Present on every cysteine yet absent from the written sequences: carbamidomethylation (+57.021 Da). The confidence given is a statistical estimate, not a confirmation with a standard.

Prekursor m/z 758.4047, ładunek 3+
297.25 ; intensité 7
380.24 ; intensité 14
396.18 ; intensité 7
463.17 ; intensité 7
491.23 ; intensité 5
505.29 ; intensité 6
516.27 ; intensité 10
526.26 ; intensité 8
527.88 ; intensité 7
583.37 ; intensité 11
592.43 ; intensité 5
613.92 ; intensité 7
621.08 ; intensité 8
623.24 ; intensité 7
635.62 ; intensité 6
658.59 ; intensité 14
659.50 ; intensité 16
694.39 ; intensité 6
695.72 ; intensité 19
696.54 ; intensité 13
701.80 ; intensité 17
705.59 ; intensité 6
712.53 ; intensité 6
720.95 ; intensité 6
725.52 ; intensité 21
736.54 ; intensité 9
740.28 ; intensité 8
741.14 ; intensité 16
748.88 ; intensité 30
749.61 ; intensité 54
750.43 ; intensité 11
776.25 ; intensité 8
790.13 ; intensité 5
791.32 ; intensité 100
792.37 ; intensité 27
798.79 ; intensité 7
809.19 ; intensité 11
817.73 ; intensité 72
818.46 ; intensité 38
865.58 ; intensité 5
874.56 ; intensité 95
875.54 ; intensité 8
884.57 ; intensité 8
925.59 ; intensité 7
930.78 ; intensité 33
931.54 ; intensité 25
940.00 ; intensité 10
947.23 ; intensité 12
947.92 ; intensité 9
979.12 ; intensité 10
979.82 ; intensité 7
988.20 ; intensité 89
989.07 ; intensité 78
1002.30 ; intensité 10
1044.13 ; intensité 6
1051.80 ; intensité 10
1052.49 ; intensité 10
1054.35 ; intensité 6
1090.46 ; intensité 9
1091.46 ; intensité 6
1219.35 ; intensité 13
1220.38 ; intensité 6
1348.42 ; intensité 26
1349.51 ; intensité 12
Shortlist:
  VAELILHGQEEEK(+6)PAQDQAR(+6)	0.99
Modifications: a heavy SILAC label on K13 and a heavy SILAC label on R20 | Elemental formula: C84[13C]12H157N29O34 | Calculated monoisotopic mass: 2272.1850 Da | Precursor error: +3.2 ppm | From protein: Protein Noxp20 (Fam114a1, Q9D281) | Measured neutral mass: 2272.192 Da | Stretches of unproven order: Q9-E10, Q16-D17, Q18-R20
Peak annotations: 380.24 (y3); 463.17 (y8^2); 526.26 (b5); 527.88 (y9^2); 583.37 (y15^3 or y10-H2O^2); 592.43 (y10^2); 623.24 (y5); 658.59 (y17^3); 694.39 (y6); 701.80 (y18^3); 720.95 (y12^2); 725.52 (y19^3); 740.28 (y13-H2O^2); 749.61 (y13^2); 776.25 (b7); 791.32 (y7); 792.37 (y7 isotope); 817.73 (y14^2); 874.56 (y15^2); 930.78 (y16^2); 947.23 (b17^2); 1002.30 (b18-H2O^2); 1051.80 (y18^2); 1054.35 (y9); 1090.46 (b10); 1091.46 (b10 isotope); 1219.35 (b11); 1220.38 (b11 isotope); 1348.42 (b12); 1349.51 (b12 isotope)

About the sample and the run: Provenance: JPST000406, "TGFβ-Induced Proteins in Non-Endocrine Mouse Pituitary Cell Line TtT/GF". Material from Mus musculus was analysed. Sample conditions: strain: TtT/GF; material: cultured cells; silac mix: vehicle (light) and TGFβ (heavy); fraction: fraction 4. For digestion, trypsin was used. Instrument | LTQ Orbitrap. Fragment masses are of low resolution, good to about 0.5 m/z.